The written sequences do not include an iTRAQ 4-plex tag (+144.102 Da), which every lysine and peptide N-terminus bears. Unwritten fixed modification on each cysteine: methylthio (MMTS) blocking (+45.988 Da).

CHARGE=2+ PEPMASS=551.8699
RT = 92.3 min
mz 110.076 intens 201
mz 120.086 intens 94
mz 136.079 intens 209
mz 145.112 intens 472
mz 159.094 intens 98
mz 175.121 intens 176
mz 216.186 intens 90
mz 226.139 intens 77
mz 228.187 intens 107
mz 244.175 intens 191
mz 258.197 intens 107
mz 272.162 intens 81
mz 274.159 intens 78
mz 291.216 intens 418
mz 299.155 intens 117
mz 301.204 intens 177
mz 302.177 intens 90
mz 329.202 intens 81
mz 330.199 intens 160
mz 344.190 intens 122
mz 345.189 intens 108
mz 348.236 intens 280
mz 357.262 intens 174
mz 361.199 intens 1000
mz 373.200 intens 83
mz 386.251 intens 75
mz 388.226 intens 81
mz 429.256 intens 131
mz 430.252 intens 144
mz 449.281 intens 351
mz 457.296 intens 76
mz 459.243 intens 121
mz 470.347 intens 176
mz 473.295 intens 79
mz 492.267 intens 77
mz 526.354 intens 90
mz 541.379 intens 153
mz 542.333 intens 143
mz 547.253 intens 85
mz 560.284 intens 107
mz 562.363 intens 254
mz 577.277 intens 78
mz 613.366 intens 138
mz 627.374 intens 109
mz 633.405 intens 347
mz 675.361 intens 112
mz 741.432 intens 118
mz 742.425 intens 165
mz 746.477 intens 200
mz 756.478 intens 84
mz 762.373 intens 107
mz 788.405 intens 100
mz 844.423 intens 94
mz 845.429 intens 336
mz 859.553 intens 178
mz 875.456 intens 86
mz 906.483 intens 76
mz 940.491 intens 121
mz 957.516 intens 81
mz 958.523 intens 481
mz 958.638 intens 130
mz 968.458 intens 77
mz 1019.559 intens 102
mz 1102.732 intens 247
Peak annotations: a1 216.186; b1 244.175; y1 291.216; y2 348.236; b2 357.262; y3 449.281; b3 470.347; b4 541.379; y4 562.363; y5 633.405; y6 746.477
Putative IDs:
* VLLALTGK (prob. 99%)
Elemental formula: C46[13C]6H95N11[15N]2O12
Calculated monoisotopic mass: 1101.7365 Da
Mass error: -10.2 ppm
Taxon: Acidithiobacillus ferrooxidans
Neutral mass: 1101.725 Da

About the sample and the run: Material from Acidithiobacillus ferrooxidans ATCC 53993 was analysed. Conditions of this sample: strain: ATCC 53993; material: cells; itraq mix: control (114), adapted to 100 mM CdSO4 (115), 60 min shock in 75 mM CdSO4 (116). Digestion: trypsin. Acquisition instrument: TripleTOF 5600.